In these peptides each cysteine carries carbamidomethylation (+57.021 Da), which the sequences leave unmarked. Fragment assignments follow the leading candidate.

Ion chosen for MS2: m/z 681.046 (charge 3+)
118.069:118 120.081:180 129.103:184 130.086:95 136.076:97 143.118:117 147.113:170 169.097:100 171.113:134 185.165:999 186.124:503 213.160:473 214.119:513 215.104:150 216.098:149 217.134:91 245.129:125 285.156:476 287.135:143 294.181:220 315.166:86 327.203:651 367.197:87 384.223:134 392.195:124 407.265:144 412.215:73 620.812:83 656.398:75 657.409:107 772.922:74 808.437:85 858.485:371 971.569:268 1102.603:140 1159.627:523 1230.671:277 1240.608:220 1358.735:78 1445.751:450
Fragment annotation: 147.113 [y1], 294.181 [y2], 407.265 [y3], 657.409 [y5], 858.485 [y7], 971.569 [y8], 1102.603 [y9], 1159.627 [y10], 1230.671 [y11], 1358.735 [y13], 1445.751 [y14], 772.922 [y15²⁺], 808.437 [y16²⁺], 213.160 [b2], 327.203 [b3], 129.103 [y1-H2O], 130.086 [y1-NH3], 185.165 [a2], 143.118 [int. VA-CO], 171.113 [int. VA], 186.124 [int. VN-CO], 214.119 [int. VN], 216.098 [int. SGA], 285.156 [int. NVA], 287.135 [int. SGAA], 315.166 [int. ISN], 384.223 [int. VNVA], 120.081 [imm. F]
First choice: LVNVAVSGAAGMISNHLLFK
P(correct): 99%
Chemical formula: C92H153N25O25S | Monoisotopic mass: 2040.1190 Da | Explained intensity: 85% | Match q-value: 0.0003 | Source protein: malate dehydrogenase (NADP(+)) (LOC100837587, I1I014) | Organism: Brachypodium distachyon | Measured neutral mass: 2040.116 Da | Order not fixed by the main ion series: L1-V2, G8-A9, S14-N15, H16-L17

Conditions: Source organism: Brachypodium distachyon. Recorded for this sample: material: leaf; health: healthy; extract: co-immunoprecipitation eluate, in-gel trypsin digest. The digest was prepared with trypsin. Recorded on Q Exactive HF. Multiply charged fragments may be listed at their singly charged m/z, since the data were charge-deconvoluted.